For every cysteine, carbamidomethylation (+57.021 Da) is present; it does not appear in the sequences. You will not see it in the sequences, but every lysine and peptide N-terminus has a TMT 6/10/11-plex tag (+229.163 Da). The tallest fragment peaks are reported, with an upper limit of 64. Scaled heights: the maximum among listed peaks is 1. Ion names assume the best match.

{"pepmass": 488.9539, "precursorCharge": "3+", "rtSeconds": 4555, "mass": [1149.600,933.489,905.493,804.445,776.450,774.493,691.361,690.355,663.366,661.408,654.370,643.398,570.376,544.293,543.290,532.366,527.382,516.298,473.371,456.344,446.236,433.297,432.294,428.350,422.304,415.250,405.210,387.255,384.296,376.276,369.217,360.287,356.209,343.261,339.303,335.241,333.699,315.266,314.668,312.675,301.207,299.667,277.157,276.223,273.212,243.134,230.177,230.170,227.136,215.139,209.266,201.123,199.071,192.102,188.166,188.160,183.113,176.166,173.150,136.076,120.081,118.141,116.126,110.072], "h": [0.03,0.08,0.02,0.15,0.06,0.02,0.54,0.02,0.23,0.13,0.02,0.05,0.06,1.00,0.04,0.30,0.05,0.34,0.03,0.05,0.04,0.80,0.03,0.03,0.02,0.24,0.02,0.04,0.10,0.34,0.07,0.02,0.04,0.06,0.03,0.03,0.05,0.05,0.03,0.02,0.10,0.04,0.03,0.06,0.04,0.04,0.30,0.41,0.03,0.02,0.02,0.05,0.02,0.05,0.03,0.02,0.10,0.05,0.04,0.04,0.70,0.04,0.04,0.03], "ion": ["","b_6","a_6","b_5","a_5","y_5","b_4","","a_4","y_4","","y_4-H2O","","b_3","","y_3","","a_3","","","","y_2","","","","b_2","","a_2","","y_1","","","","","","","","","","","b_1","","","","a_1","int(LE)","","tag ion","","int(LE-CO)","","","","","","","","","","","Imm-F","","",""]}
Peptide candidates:
  ANEFLEVGK, near certain, 99%
PTMs: only the fixed ones
Calculated monoisotopic mass: 1463.8390 Da
Explained intensity: 74%
Bond coverage: 8 of 8
From protein: Eukaryotic translation initiation factor 3 subunit A (EIF3A, Q14152)
Protein positions: 15-23
Protein's organism: Homo sapiens
Precursor neutral mass: 1463.840 Da

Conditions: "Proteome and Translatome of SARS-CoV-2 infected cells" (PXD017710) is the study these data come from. Species: Homo sapiens. Sample conditions: run type: fraction series; material: cells; fraction: 4. For digestion, trypsin was used. Precursors were fragmented using HCD; instrument: Q Exactive HF.